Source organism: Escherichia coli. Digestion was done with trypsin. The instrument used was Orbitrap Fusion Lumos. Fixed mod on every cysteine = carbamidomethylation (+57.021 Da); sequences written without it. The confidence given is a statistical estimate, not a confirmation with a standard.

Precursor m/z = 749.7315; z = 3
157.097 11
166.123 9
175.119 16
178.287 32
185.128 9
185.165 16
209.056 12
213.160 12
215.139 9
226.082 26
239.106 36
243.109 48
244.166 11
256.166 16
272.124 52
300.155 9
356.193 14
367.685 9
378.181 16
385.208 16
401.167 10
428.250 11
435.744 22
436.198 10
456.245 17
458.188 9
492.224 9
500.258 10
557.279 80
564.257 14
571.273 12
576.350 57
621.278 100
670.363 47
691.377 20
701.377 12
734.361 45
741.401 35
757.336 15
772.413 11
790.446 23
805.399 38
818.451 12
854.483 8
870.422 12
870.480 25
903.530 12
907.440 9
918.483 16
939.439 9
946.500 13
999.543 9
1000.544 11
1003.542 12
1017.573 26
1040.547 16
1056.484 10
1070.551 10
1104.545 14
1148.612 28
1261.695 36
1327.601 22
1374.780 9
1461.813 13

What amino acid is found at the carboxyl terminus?
Lysine, K.

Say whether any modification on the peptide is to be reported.
No, nothing to report.

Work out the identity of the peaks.
y5 576.350; internal VDG 272.124; b2 243.109; y11 1261.695; y10 1148.612; b2-NH3 226.082; y9 1017.573; y7 790.446; y6 691.377; internal LVDG 385.208; b3 356.193; y13 1461.813; y17²⁺ 946.500; y8 903.530; y9-NH3 1000.544; y12 1374.780

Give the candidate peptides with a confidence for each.
NQLTSNQSILMNLVDGPFKK (confidence 99%)